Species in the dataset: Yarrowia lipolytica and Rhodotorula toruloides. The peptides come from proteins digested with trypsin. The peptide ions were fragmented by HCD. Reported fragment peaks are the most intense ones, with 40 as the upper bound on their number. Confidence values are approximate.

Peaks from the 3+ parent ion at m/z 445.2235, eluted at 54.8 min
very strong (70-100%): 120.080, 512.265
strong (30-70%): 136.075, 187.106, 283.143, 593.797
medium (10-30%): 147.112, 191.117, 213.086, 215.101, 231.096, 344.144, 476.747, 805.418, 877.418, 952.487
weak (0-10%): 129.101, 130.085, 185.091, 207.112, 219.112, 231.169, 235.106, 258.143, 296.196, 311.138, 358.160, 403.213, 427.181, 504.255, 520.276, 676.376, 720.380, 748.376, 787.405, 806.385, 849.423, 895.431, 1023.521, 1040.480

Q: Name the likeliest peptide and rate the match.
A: FYAFERPFEK
Conf.: 99%
Also possible: none

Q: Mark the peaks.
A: 120.080 [F immonium], 129.101 [y1-H2O], 130.085 [y1-NH3], 136.075 [Y immonium], 147.112 [y1], 191.117 [int. AF-CO], 207.112 [int. YA-CO], 219.112 [int. AF], 235.106 [int. YA], 258.143 [y2-H2O], 283.143 [a2], 311.138 [b2], 403.213 [y6^2+], 476.747 [y7^2+], 504.255 [int. AFER], 512.265 [y8^2+], 520.276 [y4], 593.797 [y9^2+], 676.376 [y5], 787.405 [y6-H2O], 805.418 [y6], 952.487 [y7], 1023.521 [y8]

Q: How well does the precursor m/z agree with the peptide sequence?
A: m/z calculated: 445.2240. Resulting error: -1.2 ppm.

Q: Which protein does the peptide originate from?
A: ATP-binding cassette transporter (AAT19DRAFT_14463, A0A2T0ABQ6, Rhodotorula toruloides), residues 548 to 557; it is shared, with other genes numbering 3.

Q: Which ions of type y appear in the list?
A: y1, y4, y5, y6, y7, y8 and y9.